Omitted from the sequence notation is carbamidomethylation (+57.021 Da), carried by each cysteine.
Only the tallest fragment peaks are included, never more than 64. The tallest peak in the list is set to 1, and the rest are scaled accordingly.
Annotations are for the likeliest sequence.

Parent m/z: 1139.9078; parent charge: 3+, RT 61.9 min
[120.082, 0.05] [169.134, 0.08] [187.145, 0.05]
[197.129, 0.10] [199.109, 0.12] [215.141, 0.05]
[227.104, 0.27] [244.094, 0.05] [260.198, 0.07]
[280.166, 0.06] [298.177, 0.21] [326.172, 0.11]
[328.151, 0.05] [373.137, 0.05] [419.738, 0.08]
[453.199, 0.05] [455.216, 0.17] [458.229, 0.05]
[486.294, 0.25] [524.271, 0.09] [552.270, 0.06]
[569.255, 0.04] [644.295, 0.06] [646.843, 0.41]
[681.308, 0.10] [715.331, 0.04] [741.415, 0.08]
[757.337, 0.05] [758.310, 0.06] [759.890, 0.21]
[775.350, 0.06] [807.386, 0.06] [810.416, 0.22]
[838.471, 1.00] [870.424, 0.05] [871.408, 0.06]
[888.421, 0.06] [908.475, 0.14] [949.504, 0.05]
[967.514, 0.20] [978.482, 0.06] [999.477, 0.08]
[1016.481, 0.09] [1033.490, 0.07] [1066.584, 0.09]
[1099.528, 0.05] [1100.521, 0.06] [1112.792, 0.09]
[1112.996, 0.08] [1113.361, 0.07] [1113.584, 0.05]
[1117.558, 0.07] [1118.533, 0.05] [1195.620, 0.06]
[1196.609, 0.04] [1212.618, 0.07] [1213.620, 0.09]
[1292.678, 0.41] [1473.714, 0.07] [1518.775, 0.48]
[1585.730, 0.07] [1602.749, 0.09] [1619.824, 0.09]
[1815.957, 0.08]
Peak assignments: a2 (187.15); b2-H2O (197.13); int. TP (199.11); b2 (215.14); int. EP (227.10); int. EN (244.09); y2 (260.20); int. PVT-H2O (280.17); int. PVT (298.18); b3-H2O (326.17); int. TPE (328.15); int. NEE (373.14); y8++ (419.74); int. PEPE (453.20); int. EEPV (455.22); b4 (458.23); y4 (486.29); int. PVTPE (524.27); int. PEPEV (552.27); y12++ (646.84); int. PEPEVE (681.31); y7 (741.42); b6-H2O (757.34); b6-NH3 (758.31); y14++ (759.89); b6 (775.35); y15++ (810.42); y8 (838.47); b7-H2O (870.42); b7-NH3 (871.41); b7 (888.42); y17++ (908.48); y9-H2O (949.50); y9 (967.51); b8-NH3 (999.48); b8 (1016.48); y10 (1066.58); b9-H2O (1099.53); b9-NH3 (1100.52); y11 (1195.62); b10-H2O (1212.62); b10-H2O iso1 (1213.62); y12 (1292.68); b12 (1473.71); y14 (1518.78); b13-NH3 (1585.73); b13 (1602.75); y15 (1619.82); y17 (1815.96)
Candidate peptides:
1. TLENWMLQTLNEEPVTPEPEVEPPSAPELK | 99%
Mods: none; Matched intensity: 88%; Bonds covered: 17 of 29; Protein: Thioredoxin domain-containing protein 5 (TXNDC5, Q8NBS9); Residues: 159-188; Organism: Homo sapiens; Neutral mass: 3416.702 Da; Order not shown by the fragments: T1-L2, E3-N4, W5-M6, T9-E12, P14-V15, P17-E18, P24-A26, P27-E28, L29-K30

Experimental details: The biological source of the sample is Homo sapiens. The method of fragmentation was HCD.